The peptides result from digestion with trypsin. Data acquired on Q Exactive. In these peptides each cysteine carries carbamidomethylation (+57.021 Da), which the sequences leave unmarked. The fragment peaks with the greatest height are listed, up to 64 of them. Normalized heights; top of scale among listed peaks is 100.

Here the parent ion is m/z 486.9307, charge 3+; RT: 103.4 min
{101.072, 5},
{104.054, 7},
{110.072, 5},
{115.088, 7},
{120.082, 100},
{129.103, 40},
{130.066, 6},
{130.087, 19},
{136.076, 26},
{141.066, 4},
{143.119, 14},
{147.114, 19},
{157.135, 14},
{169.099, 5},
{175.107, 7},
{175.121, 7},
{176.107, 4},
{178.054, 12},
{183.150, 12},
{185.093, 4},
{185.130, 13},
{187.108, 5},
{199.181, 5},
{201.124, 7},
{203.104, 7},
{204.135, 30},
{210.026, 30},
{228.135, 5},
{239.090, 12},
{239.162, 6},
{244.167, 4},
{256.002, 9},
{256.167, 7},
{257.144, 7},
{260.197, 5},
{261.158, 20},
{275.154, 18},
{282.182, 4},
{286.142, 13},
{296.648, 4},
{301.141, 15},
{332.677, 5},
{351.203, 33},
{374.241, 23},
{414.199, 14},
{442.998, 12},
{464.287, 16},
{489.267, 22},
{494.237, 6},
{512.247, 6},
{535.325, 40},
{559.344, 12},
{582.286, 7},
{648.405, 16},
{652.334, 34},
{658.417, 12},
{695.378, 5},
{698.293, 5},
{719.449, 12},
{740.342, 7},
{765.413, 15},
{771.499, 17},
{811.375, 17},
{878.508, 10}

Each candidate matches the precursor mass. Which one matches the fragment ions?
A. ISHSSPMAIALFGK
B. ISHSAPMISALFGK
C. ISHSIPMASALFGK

A (ISHSSPMAIALFGK). b and y ions matched: 12 for A, 7 for B and 7 for C.

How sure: very strong, 99%
Peak labels: 147.114 [y1 +K]; 204.135 [y2 +G]; 351.203 [y3 +F]; 176.107 [y3^2]; 464.287 [y4 +L]; 535.325 [y5 +A]; 648.405 [y6 +I]; 719.449 [y7 +A]; 201.124 [b2 +IS]; 512.247 [b5 +HSS]; 740.342 [b7 +PM]; 811.375 [b8 +A]; 129.103 [y1-H2O]; 130.087 [y1-NH3]; 187.108 [y2-NH3]; 494.237 [b5-H2O]; 256.167 [int AIA]; 104.054 [Imm-M]; 110.072 [Imm-H]; 120.082 [Imm-F]